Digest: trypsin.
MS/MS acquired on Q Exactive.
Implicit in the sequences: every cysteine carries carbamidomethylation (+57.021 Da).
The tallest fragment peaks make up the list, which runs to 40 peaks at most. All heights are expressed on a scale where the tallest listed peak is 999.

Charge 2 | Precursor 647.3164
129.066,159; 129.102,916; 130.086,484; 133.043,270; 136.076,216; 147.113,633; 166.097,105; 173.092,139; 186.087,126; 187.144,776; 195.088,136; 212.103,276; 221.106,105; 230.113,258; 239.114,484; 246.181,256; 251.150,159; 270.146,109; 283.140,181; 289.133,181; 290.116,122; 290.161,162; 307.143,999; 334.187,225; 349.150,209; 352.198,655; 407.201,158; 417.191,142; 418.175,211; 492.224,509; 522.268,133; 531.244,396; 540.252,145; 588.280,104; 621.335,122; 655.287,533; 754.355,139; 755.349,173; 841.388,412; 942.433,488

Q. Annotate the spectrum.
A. y2 (307.143) | y1-H2O (129.102) | a2 (187.144) | b3 (352.198) | y1 (147.113) | y5 (655.287) | y4 (492.224) | y8 (942.433) | y1-NH3 (130.086) | internal-HT (239.114) | y7 (841.388) | y9-H2O++ (531.244) | imm(C(cam)) (133.043) | b3-H2O (334.187) | imm(Y) (136.076) | y3-NH3 (418.175) | internal-YGQ (349.150) | y2-H2O (289.133) | internal-LH (251.150) | y9++ (540.252) | y3-H2O (417.191) | y6 (754.355) | b5-H2O (522.268) | internal-GQ (186.087) | y2-NH3 (290.116) | b6-H2O (621.335) | y10-NH3++ (588.280)

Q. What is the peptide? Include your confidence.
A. TLHTSVYGQCK
Conf.: confident, 99%

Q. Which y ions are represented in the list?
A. y1, y2, y4, y5, y6, y7, y8 and y9.